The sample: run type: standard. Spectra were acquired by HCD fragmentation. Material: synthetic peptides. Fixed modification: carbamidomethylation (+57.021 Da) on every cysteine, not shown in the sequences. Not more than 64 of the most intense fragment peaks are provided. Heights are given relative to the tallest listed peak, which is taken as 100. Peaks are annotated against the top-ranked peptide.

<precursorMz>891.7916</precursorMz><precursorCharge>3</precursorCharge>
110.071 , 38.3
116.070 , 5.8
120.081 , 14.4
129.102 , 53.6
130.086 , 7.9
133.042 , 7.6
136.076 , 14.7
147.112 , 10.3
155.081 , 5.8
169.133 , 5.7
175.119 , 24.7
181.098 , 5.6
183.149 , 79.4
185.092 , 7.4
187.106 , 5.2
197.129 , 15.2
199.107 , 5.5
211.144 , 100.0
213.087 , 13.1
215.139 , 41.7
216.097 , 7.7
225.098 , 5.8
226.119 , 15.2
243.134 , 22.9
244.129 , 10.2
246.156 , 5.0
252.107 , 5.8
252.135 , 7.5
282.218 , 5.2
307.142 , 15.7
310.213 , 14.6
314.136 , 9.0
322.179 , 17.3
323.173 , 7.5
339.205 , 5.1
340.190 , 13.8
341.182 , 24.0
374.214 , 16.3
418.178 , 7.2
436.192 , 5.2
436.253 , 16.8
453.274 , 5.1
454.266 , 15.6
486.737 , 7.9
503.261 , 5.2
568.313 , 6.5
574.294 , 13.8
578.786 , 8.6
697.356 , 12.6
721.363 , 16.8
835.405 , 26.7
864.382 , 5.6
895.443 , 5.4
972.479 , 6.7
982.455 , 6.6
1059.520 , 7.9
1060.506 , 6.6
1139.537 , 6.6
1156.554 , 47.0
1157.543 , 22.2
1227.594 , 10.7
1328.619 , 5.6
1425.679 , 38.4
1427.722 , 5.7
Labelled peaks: 175.119 is y1; 246.156 is y2; 374.214 is y3; 503.261 is y4; 252.135 is y4(2+); 574.294 is y5; 721.363 is y6; 835.405 is y7; 972.479 is y8; 486.737 is y8(2+); 1156.554 is y10; 578.786 is y10(2+); 1227.594 is y11; 1328.619 is y12; 1425.679 is y13; 243.134 is b2; 340.190 is b3; 453.274 is b4; 1139.537 is y10-NH3; 322.179 is b3-H2O; 215.139 is a2; 169.133 is VP-CO internal; 181.098 is PT-H2O internal; 183.149 is LP-CO internal; 185.092 is PS internal; 197.129 is VP internal; 199.107 is PT internal; 211.144 is LP internal; 213.087 is PD internal; 225.098 is SH internal; 244.129 is DK internal; 252.107 is HN internal; 310.213 is PLV internal; 341.182 is PDK internal; 436.192 is PSHN internal; 454.266 is PDKL internal; 568.313 is PDKLN internal; 697.356 is PDKLNE internal; 110.071 is Imm-H; 120.081 is Imm-F
Peptide call: ELPLVPDKLNEPTAPSHNFAEQAR 99%
Molecular formula: C118H185N33O38
Matched intensity: 74%